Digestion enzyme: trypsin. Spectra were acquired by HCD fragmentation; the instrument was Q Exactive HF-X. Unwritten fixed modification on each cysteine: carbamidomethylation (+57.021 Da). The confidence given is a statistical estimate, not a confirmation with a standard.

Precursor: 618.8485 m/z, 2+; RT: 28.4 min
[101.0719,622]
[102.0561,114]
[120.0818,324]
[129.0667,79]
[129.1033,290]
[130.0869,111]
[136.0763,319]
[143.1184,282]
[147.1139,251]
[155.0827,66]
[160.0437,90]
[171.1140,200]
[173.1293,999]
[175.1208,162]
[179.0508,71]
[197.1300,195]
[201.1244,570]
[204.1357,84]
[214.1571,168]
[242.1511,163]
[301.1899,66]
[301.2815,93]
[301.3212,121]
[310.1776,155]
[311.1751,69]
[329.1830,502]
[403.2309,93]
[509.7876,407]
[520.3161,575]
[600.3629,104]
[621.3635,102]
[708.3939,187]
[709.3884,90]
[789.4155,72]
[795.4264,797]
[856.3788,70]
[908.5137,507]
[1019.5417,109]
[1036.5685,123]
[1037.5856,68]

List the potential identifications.
SLQISSTPLYK (prob. 0.99)

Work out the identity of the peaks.
173.1293 (a2), 795.4264 (y7), 101.0719 (imm. Q), 520.3161 (y4), 201.1244 (b2), 908.5137 (y8), 329.1830 (b3), 509.7876 (y9-18^2), 136.0763 (imm. Y), 129.1033 (y1-18), 147.1139 (y1), 708.3939 (y6), 214.1571 (internal LQ-28), 242.1511 (internal LQ), 310.1776 (y2), 1036.5685 (y9), 130.0869 (y1-17), 1019.5417 (y9-17), 621.3635 (y5), 311.1751 (b3-18), 301.1899 (a3)

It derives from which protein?
Fibrillin-1 (FBN1, P35555), residues 2828 to 2838.

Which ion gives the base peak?
Ion: a2. m/z: 173.1293. Corresponds to the first 2 residues (SL), charge 1+, minus CO.